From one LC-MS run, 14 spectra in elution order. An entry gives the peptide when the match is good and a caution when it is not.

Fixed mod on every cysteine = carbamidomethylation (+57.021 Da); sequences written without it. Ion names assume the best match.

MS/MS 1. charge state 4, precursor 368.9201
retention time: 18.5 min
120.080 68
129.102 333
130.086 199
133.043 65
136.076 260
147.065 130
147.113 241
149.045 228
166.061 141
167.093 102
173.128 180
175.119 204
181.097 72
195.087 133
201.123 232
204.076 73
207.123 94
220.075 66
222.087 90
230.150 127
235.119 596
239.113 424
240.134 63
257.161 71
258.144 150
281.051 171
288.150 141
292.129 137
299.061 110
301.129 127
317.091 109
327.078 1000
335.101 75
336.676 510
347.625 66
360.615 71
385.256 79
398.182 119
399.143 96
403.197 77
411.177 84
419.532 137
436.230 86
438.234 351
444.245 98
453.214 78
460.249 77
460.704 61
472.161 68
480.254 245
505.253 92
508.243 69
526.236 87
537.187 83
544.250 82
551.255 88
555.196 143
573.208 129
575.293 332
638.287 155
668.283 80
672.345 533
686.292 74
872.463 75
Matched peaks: 147.113 y1 +K; 438.234 y3 +YQ; 575.293 y4 +H; 288.150 y4^2; 672.345 y5 +P; 336.676 y5^2; 872.463 y7 +SL; 480.254 y8^2 +S; 419.532 y10^3 +HC; 453.214 y11^3 +T; 129.102 y1-H2O; 130.086 y1-NH3; 257.161 y2-H2O; 258.144 y2-NH3; 551.255 y9-H2O^2; 317.091 int(CSS-H2O); 335.101 int(CSS); 398.182 int(PHY); 399.143 int(THC); 472.161 int(HCSS); 526.236 int(PHYQ); 133.043 imm. C(cam); 136.076 imm. Y
Rank 1: N[+0.9840]THCSSLPHYQK (prob. 0.99)
Matched intensity: 41%
Backbone bonds with an ion: 8 of 11
Protein match: Matrin-3 (MATR3, P43243)
Position in protein: 818-829
Neutral mass: 1471.651 Da

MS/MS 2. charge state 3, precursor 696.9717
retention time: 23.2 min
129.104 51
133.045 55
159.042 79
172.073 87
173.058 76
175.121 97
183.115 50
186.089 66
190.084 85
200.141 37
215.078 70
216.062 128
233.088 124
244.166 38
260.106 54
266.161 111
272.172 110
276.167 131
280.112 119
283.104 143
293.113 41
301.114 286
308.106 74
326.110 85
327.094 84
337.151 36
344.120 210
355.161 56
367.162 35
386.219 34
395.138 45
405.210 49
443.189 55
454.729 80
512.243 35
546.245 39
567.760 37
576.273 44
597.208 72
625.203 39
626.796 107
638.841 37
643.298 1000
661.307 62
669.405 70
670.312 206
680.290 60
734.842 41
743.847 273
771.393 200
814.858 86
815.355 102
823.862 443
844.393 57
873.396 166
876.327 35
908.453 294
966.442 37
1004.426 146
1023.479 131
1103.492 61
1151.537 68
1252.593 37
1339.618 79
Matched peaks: 175.121 y1 +R; 272.172 y2 +P; 386.219 y3 +N; 546.245 y4 +C; 643.298 y5 +P; 771.393 y6 +K; 908.453 y7 +H; 454.729 y7^2; 1023.479 y8 +D; 512.243 y8^2; 1151.537 y9 +Q; 576.273 y9^2; 1252.593 y10 +T; 626.796 y10^2; 1339.618 y11 +S; 670.312 y11^2; 743.847 y12^2 +F; 823.862 y13^2 +C; 873.396 y14^2 +V; 159.042 b1 +[+43.0058]-N[+0.9840]; 216.062 b2 +G; 344.120 b3 +Q; 443.189 b4 +V; 567.760 y9-NH3^2; 661.307 y11-H2O^2; 734.842 y12-H2O^2; 814.858 y13-H2O^2; 815.355 y13-NH3^2; 326.110 b3-H2O; 327.094 b3-NH3; 186.089 int(GQ); 260.106 int(VC); 266.161 int(HK); 280.112 int(CF-CO); 308.106 int(CF); 395.138 int(CFS); 133.045 imm. C(cam)
Rank 1: [+43.0058]-N[+0.9840]GQVCFSTQDHKPCNPR (prob. 0.90); or [+43.0058]-NGQ[+0.9840]VCFSTQDHKPCNPR (prob. 0.05)
The fragments leave the site open.
Matched intensity: 71%
Backbone bonds with an ion: 16 of 16
Protein match: Protein phosphatase 1B (PPM1B, O75688)
Position in protein: 159-175
Neutral mass: 2087.893 Da

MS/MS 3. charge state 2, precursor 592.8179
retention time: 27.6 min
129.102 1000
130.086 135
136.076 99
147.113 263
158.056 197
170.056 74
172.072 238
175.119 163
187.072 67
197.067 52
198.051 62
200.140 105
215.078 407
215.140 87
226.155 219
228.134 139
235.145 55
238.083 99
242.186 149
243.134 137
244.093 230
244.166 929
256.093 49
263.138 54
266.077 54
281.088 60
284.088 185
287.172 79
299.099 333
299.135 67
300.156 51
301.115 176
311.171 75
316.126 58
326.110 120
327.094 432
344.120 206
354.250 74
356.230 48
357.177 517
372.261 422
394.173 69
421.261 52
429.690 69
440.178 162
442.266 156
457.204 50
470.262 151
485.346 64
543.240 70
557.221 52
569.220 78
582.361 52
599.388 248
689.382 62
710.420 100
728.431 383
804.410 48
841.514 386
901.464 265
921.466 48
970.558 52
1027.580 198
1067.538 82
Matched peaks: 147.113 y1 +K; 244.166 y2 +P; 372.261 y3 +K; 485.346 y4 +I; 599.388 y5 +N; 728.431 y6 +E; 841.514 y7 +L; 421.261 y7^2; 970.558 y8 +E; 1027.580 y9 +G; 158.056 b1 +[+43.0058]-N; 215.078 b2 +G; 344.120 b3 +E; 457.204 b4 +L; 129.102 y1-H2O; 130.086 y1-NH3; 226.155 y2-H2O; 354.250 y3-H2O; 582.361 y5-NH3; 710.420 y6-H2O; 197.067 b2-H2O; 198.051 b2-NH3; 326.110 b3-H2O; 327.094 b3-NH3; 440.178 b4-NH3; 569.220 b5-NH3; 316.126 a3; 187.072 int(GE); 200.140 int(NI-CO); 215.140 int(EL-CO); 228.134 int(NI); 242.186 int(IK); 243.134 int(EL); 244.093 int(EN); 300.156 int(GEL); 356.230 int(NIK); 357.177 int(LEN); 470.262 int(LENI)
Rank 1: [+43.0058]-NGELENIKPK (prob. 0.99)
Matched intensity: 74%
Backbone bonds with an ion: 9 of 9
Protein match: Platelet-activating factor acetylhydrolase IB subunit alpha2 (PAFAH1B2, P68402)
Position in protein: 87-96
Neutral mass: 1183.621 Da

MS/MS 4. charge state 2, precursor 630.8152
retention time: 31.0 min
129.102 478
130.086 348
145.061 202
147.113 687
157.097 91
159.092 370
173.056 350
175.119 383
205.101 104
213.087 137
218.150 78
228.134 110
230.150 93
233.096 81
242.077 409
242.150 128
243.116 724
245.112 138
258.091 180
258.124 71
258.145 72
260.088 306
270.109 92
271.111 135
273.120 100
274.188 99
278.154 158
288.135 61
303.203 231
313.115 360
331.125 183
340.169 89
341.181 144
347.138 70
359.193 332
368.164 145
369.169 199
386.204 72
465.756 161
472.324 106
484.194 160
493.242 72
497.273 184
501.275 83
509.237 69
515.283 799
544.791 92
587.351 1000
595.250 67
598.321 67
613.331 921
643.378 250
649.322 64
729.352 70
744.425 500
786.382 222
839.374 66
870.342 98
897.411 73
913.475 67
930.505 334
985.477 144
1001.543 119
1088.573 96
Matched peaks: 147.113 y1 +K; 303.203 y3 +GV; 515.283 y5 +PD; 258.145 y5^2; 643.378 y6 +K; 744.425 y7 +T; 930.505 y8 +W; 465.756 y8^2; 1001.543 y9 +A; 501.275 y9^2; 1088.573 y10 +S; 544.791 y10^2; 173.056 b1 +[+43.0058]-E; 260.088 b2 +S; 331.125 b3 +A; 129.102 y1-H2O; 130.086 y1-NH3; 497.273 y5-H2O; 913.475 y8-NH3; 242.077 b2-H2O; 313.115 b3-H2O; 145.061 a1; 157.097 int(GV); 213.087 int(PD); 230.150 int(TK); 258.124 int(AW); 270.109 int(PDG); 288.135 int(WT); 341.181 int(KPD); 159.092 imm. W
Rank 1: [+43.0058]-ESAWTKPDGVK (prob. 0.99)
Matched intensity: 53%
Backbone bonds with an ion: 8 of 10
Protein match: Transcription elongation regulator 1 (TCERG1, O14776)
Position in protein: 156-166
Neutral mass: 1259.616 Da

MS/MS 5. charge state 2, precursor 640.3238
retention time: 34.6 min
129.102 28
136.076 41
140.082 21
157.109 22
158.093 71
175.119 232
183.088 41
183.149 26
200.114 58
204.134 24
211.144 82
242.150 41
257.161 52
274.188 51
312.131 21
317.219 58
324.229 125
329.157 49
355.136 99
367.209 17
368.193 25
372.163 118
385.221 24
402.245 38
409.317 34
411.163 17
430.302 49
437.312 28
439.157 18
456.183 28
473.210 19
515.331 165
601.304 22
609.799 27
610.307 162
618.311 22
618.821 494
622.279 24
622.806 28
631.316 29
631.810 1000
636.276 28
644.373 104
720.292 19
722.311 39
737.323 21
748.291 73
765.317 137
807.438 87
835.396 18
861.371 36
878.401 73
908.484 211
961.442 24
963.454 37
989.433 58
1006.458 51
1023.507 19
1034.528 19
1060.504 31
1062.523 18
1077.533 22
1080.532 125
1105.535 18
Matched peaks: 175.119 y1 +R; 274.188 y2 +V; 402.245 y3 +Q; 515.331 y4 +L; 644.373 y5 +E; 807.438 y6 +Y; 908.484 y7 +T; 1023.507 y8 +D; 1080.532 y9 +G; 200.114 b1 +[+43.0058]-R; 372.163 b3 +GD; 473.210 b4 +T; 636.276 b5 +Y; 765.317 b6 +E; 878.401 b7 +L; 1006.458 b8 +Q; 1105.535 b9 +V; 157.109 y1-H2O; 158.093 y1-NH3; 257.161 y2-NH3; 385.221 y3-NH3; 1062.523 y9-H2O; 355.136 b3-NH3; 456.183 b4-NH3; 748.291 b6-NH3; 861.371 b7-NH3; 989.433 b8-NH3; 737.323 a6; 1077.533 a9; 631.316 precursor-H2O^2; 631.810 precursor-NH3^2; 242.150 int(LQ); 136.076 imm. Y
Rank 1: [+43.0058]-RGDTYELQVR (prob. 0.99)
Matched intensity: 66%
Backbone bonds with an ion: 9 of 9
Protein match: Dolichyl-diphosphooligosaccharide--protein glycosyltransferase subunit MAGT1 (MAGT1, Q9H0U3)
Position in protein: 150-159
Neutral mass: 1278.633 Da

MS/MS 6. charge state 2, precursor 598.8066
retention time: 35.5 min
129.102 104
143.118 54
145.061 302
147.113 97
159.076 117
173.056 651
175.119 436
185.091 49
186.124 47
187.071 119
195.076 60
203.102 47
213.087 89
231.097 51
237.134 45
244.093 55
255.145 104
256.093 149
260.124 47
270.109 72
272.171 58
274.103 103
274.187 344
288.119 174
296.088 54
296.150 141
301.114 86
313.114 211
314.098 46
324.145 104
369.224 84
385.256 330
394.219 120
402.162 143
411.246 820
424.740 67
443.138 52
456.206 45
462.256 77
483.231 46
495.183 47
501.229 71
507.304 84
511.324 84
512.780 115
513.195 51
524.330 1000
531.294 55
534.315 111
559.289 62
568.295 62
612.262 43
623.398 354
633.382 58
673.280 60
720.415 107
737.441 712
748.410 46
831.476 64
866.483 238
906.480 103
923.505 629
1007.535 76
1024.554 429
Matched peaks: 175.119 y1 +R; 274.187 y2 +V; 411.246 y3 +H; 524.330 y4 +L; 623.398 y5 +V; 737.441 y6 +N; 369.224 y6^2; 866.483 y7 +E; 923.505 y8 +G; 462.256 y8^2; 1024.554 y9 +T; 512.780 y9^2; 173.056 b1 +[+43.0058]-E; 274.103 b2 +T; 673.280 b6; 394.219 y3-NH3; 507.304 y4-NH3; 720.415 y6-NH3; 424.740 y7-H2O^2; 906.480 y8-NH3; 1007.535 y9-NH3; 256.093 b2-H2O; 313.114 b3-H2O; 145.061 a1; 159.076 int(TG); 187.071 int(GE); 237.134 int(HV); 244.093 int(EN); 270.109 int(TGE-H2O); 288.119 int(TGE); 301.114 int(GEN); 402.162 int(TGEN)
Rank 1: [+43.0058]-ETGENVLHVR (prob. 0.99)
Matched intensity: 77%
Backbone bonds with an ion: 9 of 9
Protein match: Bifunctional UDP-N-acetylglucosamine 2-epimerase/N-acetylmannosamine kinase (GNE, Q9Y223)
Position in protein: 326-335
Neutral mass: 1195.599 Da

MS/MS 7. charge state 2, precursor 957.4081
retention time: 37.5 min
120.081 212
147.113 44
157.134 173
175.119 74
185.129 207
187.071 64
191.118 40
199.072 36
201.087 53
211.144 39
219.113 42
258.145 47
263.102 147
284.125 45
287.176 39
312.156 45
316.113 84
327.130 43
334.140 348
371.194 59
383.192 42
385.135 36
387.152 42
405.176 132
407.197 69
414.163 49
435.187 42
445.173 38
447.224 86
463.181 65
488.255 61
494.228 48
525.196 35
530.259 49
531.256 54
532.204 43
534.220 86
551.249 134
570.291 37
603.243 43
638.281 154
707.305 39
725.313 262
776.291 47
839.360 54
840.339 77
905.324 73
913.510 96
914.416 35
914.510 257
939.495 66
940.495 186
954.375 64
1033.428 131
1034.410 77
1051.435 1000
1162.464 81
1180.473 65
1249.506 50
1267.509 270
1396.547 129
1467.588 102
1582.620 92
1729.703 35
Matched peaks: 147.113 y1 +K; 407.197 y3 +ME; 494.228 y4 +S; 551.249 y5 +G; 638.281 y6 +S; 725.313 y7 +S; 840.339 y8 +N[+0.9840]; 954.375 y9 +N; 1051.435 y10 +P; 1180.473 y11 +E; 1267.509 y12 +S; 1396.547 y13 +E; 1467.588 y14 +A; 1582.620 y15 +D; 185.129 b2 +IA; 447.224 b4 +FD; 258.145 y2-H2O; 534.220 y5-NH3; 707.305 y7-H2O; 1033.428 y10-H2O; 1034.410 y10-NH3; 1162.464 y11-H2O; 1249.506 y12-H2O; 157.134 a2; 187.071 int(DA); 191.118 int(AF-CO); 201.087 int(AE); 219.113 int(AF); 263.102 int(FD); 316.113 int(DAE); 327.130 int(PNN[+0.9840]); 334.140 int(AFD); 405.176 int(AFDA); 414.163 int(PNN[+0.9840]S); 463.181 int(FDAE); 120.081 imm. F
Rank 1: IAFDAESEPNN[+0.9840]SSGSMEK (prob. 0.80); or IAFDAESEPN[+0.9840]NSSGSMEK (prob. 0.20)
The fragments leave the site open.
Protein match: Engulfment and cell motility protein 1 (ELMO1, Q92556)
Position in protein: 330-347
Neutral mass: 1912.802 Da

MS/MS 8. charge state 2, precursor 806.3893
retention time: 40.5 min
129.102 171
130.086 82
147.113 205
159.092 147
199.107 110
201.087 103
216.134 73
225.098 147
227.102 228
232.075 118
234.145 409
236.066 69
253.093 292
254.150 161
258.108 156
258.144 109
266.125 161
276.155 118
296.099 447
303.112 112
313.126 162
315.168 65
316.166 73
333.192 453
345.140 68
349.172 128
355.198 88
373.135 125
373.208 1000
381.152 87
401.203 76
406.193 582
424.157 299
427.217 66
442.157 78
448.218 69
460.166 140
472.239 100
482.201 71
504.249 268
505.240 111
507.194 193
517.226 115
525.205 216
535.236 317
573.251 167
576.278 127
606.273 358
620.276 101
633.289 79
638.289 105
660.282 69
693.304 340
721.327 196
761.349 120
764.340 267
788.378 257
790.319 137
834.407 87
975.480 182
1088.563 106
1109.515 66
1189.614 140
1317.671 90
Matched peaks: 147.113 y1 +K; 276.155 y2 +E; 373.208 y3 +P; 504.249 y4 +M; 633.289 y5 +E; 761.349 y6 +Q; 975.480 y8 +TI; 1088.563 y9 +I; 1189.614 y10 +T; 1317.671 y11 +Q; 129.102 y1-H2O; 130.086 y1-NH3; 258.144 y2-H2O; 355.198 y3-H2O; 472.239 int(TIQE)
Rank 1: [+42.0106]-DHQTITIQEMPEK (prob. 0.99)
Matched intensity: 25%
Backbone bonds with an ion: 10 of 12
Protein match: DNA replication licensing factor MCM3 (MCM3, P25205)
Position in protein: 195-207
Neutral mass: 1610.764 Da

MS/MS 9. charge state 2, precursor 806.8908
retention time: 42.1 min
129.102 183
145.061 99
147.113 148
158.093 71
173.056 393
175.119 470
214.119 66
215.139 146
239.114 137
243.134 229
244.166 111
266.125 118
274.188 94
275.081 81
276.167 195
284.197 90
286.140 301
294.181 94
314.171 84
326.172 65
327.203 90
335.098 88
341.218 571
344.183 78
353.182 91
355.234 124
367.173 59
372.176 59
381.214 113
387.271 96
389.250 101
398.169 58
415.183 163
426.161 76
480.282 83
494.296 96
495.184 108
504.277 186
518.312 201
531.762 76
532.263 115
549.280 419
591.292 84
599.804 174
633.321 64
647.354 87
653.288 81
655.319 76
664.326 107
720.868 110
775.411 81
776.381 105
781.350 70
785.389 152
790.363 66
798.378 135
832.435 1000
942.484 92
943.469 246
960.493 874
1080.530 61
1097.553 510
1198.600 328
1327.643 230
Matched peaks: 175.119 y1 +R; 274.188 y2 +V; 387.271 y3 +L; 518.312 y4 +M; 647.354 y5 +E; 775.411 y6 +Q; 832.435 y7 +G; 960.493 y8 +Q; 1097.553 y9 +H; 549.280 y9^2; 1198.600 y10 +T; 599.804 y10^2; 1327.643 y11 +E; 664.326 y11^2; 720.868 y12^2 +I; 173.056 b1 +[+43.0058]-E; 286.140 b2 +I; 415.183 b3 +E; 653.288 b5 +TH; 781.350 b6 +Q; 158.093 y1-NH3; 942.484 y8-H2O; 943.469 y8-NH3; 1080.530 y9-NH3; 591.292 y10-NH3^2; 655.319 y11-H2O^2; 145.061 a1; 798.378 precursor-NH3^2; 215.139 int(IE-CO); 239.114 int(TH); 243.134 int(IE); 266.125 int(HQ); 326.172 int(IET-H2O); 344.183 int(IET); 367.173 int(THQ)
Rank 1: [+43.0058]-EIETHQGQEMLVR (prob. 0.99)
Matched intensity: 68%
Backbone bonds with an ion: 12 of 12
Protein match: Serine protease FAM111A (FAM111A, Q96PZ2)
Position in protein: 117-129
Neutral mass: 1611.767 Da

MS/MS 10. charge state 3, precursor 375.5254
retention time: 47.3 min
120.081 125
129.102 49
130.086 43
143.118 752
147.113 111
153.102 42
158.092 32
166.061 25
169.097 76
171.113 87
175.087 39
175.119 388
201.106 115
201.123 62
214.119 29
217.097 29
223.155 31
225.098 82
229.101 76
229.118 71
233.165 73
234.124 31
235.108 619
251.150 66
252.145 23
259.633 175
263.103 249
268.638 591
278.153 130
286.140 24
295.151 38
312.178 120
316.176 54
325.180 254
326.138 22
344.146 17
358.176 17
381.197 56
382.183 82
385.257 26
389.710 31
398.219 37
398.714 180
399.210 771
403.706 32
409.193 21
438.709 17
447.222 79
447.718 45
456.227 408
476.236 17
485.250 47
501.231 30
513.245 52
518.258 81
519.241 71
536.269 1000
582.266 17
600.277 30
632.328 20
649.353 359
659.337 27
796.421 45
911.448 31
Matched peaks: 175.119 y1 +R; 312.178 y2 +H; 399.210 y3 +S; 536.269 y4 +H; 268.638 y4^2; 649.353 y5 +L; 325.180 y5^2; 796.421 y6 +F; 398.714 y6^2; 911.448 y7 +D; 456.227 y7^2; 214.119 b2 +[+43.0058]-GL; 158.092 y1-NH3; 295.151 y2-NH3; 381.197 y3-H2O; 382.183 y3-NH3; 518.258 y4-H2O; 519.241 y4-NH3; 259.633 y4-H2O^2; 632.328 y5-NH3; 316.176 y5-H2O^2; 389.710 y6-H2O^2; 447.222 y7-H2O^2; 447.718 y7-NH3^2; 201.123 int(LD-CO); 223.155 int(LH-CO); 225.098 int(HS); 229.118 int(LD); 235.108 int(DF-CO); 251.150 int(LH); 263.103 int(DF); 398.219 int(FLH); 485.250 int(FLHS); 513.245 int(DFLH); 120.081 imm. F
Rank 1: [+43.0058]-GLDFLHSHR (prob. 0.99)
Matched intensity: 76%
Backbone bonds with an ion: 7 of 8
Protein match: Cyclin-dependent kinase 6 (CDK6, Q00534)
Position in protein: 132-140
Neutral mass: 1123.554 Da

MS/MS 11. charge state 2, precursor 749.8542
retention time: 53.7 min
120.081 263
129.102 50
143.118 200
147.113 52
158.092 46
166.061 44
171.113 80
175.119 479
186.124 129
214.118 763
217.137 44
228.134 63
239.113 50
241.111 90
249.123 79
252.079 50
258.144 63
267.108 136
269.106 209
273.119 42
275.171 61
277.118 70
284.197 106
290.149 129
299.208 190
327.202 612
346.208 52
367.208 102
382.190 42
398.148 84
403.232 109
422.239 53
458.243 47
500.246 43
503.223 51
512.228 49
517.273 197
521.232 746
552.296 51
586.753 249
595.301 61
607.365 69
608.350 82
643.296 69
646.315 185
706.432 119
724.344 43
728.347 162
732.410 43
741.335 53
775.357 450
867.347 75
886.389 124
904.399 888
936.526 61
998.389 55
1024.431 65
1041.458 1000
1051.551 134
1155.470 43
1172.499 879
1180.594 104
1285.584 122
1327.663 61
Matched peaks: 175.119 y1 +R; 290.149 y2 +D; 403.232 y3 +L; 517.273 y4 +N; 646.315 y5 +E; 775.357 y6 +E; 904.399 y7 +E; 1041.458 y8 +H; 521.232 y8^2; 1172.499 y9 +M; 586.753 y9^2; 1285.584 y10 +I; 643.296 y10^2; 214.118 b2 +[+43.0058]-GL; 327.202 b3 +I; 458.243 b4 +M; 595.301 b5 +H; 724.344 b6 +E; 158.092 y1-NH3; 273.119 y2-NH3; 500.246 y4-NH3; 886.389 y7-H2O; 1024.431 y8-NH3; 512.228 y8-H2O^2; 1155.470 y9-NH3; 186.124 a2; 299.208 a3; 741.335 precursor-NH3^2; 228.134 int(NL); 239.113 int(HE-CO); 241.111 int(MH-CO); 267.108 int(HE); 269.106 int(MH); 382.190 int(IMH); 398.148 int(MHE)
Rank 1: [+43.0058]-GLIMHEEENLDR (prob. 0.99)
Matched intensity: 78%
Backbone bonds with an ion: 10 of 11
Protein match: Nesprin-2 (SYNE2, Q8WXH0)
Position in protein: 5511-5522
Neutral mass: 1497.694 Da

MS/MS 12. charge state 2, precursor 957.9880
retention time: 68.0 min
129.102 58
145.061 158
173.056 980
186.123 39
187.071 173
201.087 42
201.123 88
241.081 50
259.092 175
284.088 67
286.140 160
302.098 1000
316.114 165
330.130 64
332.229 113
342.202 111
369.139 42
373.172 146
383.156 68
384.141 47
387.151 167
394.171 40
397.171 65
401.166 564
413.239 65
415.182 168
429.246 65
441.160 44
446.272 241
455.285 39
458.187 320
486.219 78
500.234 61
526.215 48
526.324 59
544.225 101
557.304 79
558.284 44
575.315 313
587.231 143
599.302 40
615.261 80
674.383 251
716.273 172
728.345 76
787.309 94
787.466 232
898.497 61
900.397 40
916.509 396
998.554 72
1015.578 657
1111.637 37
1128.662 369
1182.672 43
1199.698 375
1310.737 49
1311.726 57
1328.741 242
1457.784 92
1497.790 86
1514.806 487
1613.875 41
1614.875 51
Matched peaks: 332.229 y3 +GKK; 446.272 y4 +N; 575.315 y5 +E; 674.383 y6 +V; 787.466 y7 +L; 916.509 y8 +E; 1015.578 y9 +V; 1128.662 y10 +I; 1199.698 y11 +A; 1328.741 y12 +E; 1457.784 y13 +E; 1514.806 y14 +G; 1613.875 y15 +V; 173.056 b1 +[+43.0058]-E; 302.098 b2 +E; 401.166 b3 +V; 458.187 b4 +G; 587.231 b5 +E; 716.273 b6 +E; 787.309 b7 +A; 900.397 b8 +I; 129.102 y1-H2O; 429.246 y4-NH3; 557.304 y5-H2O; 558.284 y5-NH3; 898.497 y8-H2O; 998.554 y9-NH3; 1111.637 y10-NH3; 1182.672 y11-NH3; 1310.737 y12-H2O; 1311.726 y12-NH3; 1497.790 y14-NH3; 284.088 b2-H2O; 383.156 b3-H2O; 145.061 a1; 373.172 a3; 186.123 int(GK); 187.071 int(GE); 201.087 int(EA); 241.081 int(EE-H2O); 259.092 int(EE); 286.140 int(EVG); 316.114 int(GEE); 330.130 int(EEA); 342.202 int(IVE); 387.151 int(GEEA); 413.239 int(EAIV); 415.182 int(EVGE); 455.285 int(IVEL); 1614.875 y15 M+1
Rank 1: [+43.0058]-EEVGEEAIVELVENGKK (prob. 0.99)
Matched intensity: 92%
Backbone bonds with an ion: 14 of 16
Protein match: Myosin-9 (MYH9, P35579)
Position in protein: 48-64
Neutral mass: 1913.961 Da

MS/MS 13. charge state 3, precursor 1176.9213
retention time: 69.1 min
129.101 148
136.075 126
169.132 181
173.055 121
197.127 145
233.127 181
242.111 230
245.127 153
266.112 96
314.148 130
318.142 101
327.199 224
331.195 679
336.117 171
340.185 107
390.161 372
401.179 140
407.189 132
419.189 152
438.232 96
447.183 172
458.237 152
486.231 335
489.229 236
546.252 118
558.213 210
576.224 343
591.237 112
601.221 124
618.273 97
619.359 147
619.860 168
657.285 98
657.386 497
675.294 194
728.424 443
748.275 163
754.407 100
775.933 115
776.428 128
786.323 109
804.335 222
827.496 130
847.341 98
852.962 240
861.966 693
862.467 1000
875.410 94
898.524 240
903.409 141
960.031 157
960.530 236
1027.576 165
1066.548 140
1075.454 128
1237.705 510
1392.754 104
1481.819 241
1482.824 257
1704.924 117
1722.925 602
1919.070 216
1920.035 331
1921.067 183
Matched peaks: 331.195 y3 +PSK; 657.386 y6 +PTK; 728.424 y7 +A; 827.496 y8 +V; 898.524 y9 +A; 1027.576 y10 +E; 1237.705 y12 +PL; 619.359 y12^2; 1481.819 y14 +PF; 1722.925 y17 +PGS; 861.966 y17^2; 1919.070 y19 +PV; 960.031 y19^2; 173.055 b1 +[+43.0058]-E; 748.275 b6; 847.341 b7 +V; 1075.454 b9 +EV; 129.101 y1-H2O; 775.933 y15-H2O^2; 776.428 y15-NH3^2; 1704.924 y17-H2O; 852.962 y17-H2O^2; 601.221 b5-H2O; 169.132 int(VP-CO); 197.127 int(VP); 242.111 int(PGS); 245.127 int(PF); 318.142 int(GPY); 327.199 int(PTK); 336.117 int(YDG); 340.185 int(PLE); 390.161 int(PYE); 438.232 int(PVPGS); 447.183 int(EGPY); 486.231 int(PGSPF); 489.229 int(PYEV); 618.273 int(PYEVE); 136.075 imm. Y; 619.860 y12^2 M+1; 862.467 y17^2 M+1; 960.530 y19^2 M+1; 1482.824 y14 M+1
Rank 1: [+43.0058]-EEGPYEVEVTYDGVPVPGSPFPLEAVAPTKPSK (prob. 0.90)
Matched intensity: 75%
Backbone bonds with an ion: 14 of 32
Protein match: Filamin-A (FLNA, P21333)
Position in protein: 1037-1069
Neutral mass: 3527.742 Da

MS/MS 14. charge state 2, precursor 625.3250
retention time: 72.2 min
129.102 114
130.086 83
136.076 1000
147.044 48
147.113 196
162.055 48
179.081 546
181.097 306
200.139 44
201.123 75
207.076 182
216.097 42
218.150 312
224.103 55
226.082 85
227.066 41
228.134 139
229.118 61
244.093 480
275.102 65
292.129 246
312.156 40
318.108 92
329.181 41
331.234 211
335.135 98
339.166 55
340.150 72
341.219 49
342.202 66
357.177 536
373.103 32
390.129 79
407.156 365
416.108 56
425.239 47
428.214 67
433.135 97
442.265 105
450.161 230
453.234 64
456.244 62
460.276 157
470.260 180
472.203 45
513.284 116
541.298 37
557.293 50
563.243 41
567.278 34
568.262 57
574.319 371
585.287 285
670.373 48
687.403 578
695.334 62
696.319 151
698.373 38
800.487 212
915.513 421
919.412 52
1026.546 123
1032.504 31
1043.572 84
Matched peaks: 147.113 y1 +K; 218.150 y2 +A; 331.234 y3 +I; 460.276 y4 +E; 574.319 y5 +N; 687.403 y6 +L; 800.487 y7 +I; 915.513 y8 +D; 1043.572 y9 +Q; 207.076 b1 +[+43.0058]-Y; 335.135 b2 +Q; 450.161 b3 +D; 563.243 b4 +I; 919.412 b7 +LNE; 1032.504 b8 +I; 129.102 y1-H2O; 130.086 y1-NH3; 200.139 y2-H2O; 201.123 y2-NH3; 442.265 y4-H2O; 557.293 y5-NH3; 670.373 y6-NH3; 1026.546 y9-NH3; 513.284 y9-H2O^2; 318.108 b2-NH3; 433.135 b3-NH3; 179.081 a1; 216.097 int(QD-CO); 228.134 int(LN); 229.118 int(DI); 244.093 int(QD); 341.219 int(ILN); 342.202 int(DIL); 357.177 int(QDI); 428.214 int(NEIA); 456.244 int(DILN); 470.260 int(QDIL); 136.076 imm. Y
Rank 1: [+43.0058]-YQDILNEIAK (prob. 0.99)
Matched intensity: 75%
Backbone bonds with an ion: 9 of 9
Protein match: Ras GTPase-activating-like protein IQGAP2 (IQGAP2, Q13576)
Position in protein: 1393-1402
Neutral mass: 1248.635 Da

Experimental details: Sample: Homo sapiens. Digestion protease: trypsin. The peptide ions were fragmented by HCD.